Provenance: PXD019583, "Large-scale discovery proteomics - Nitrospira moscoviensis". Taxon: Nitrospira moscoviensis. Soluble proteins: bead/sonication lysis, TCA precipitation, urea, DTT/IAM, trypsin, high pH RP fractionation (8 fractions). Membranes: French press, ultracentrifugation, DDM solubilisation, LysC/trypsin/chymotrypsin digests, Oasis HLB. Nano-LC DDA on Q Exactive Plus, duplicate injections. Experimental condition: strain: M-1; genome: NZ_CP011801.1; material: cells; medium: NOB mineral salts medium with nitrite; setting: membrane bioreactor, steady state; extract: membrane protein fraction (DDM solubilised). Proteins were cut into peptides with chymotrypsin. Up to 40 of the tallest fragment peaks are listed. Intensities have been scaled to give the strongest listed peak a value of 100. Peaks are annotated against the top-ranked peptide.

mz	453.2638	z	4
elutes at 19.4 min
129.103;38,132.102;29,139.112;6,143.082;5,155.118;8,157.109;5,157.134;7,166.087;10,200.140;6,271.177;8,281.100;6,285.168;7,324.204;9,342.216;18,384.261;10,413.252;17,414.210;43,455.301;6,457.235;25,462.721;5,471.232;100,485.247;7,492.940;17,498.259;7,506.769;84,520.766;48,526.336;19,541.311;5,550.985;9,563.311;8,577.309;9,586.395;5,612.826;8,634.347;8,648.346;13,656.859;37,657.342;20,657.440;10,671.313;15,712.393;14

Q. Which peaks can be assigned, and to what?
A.
* 132.10 = y1
* 586.40 = y6
* 285.17 = b2
* 414.21 = b3
* 485.25 = b4
* 671.31 = b6
* 471.23 = b8++
* 520.77 = b9++
* 577.31 = b10++
* 612.83 = b11++
* 648.35 = b12++
* 712.39 = b13++
* 462.72 = b8-NH3++
* 143.08 = internal AA
* 200.14 = internal AK
* 271.18 = internal AAK
* 342.22 = internal AAKA
* 384.26 = internal IAAK

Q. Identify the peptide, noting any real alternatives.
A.
1) RQEAADRNVIAAKAALL (almost certain)

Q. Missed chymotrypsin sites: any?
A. Yes: after L16 (1 in all).

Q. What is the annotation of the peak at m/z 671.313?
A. m/z 671.313 is due to b6, that is, the first 6 residues (RQEAAD), charge 1+.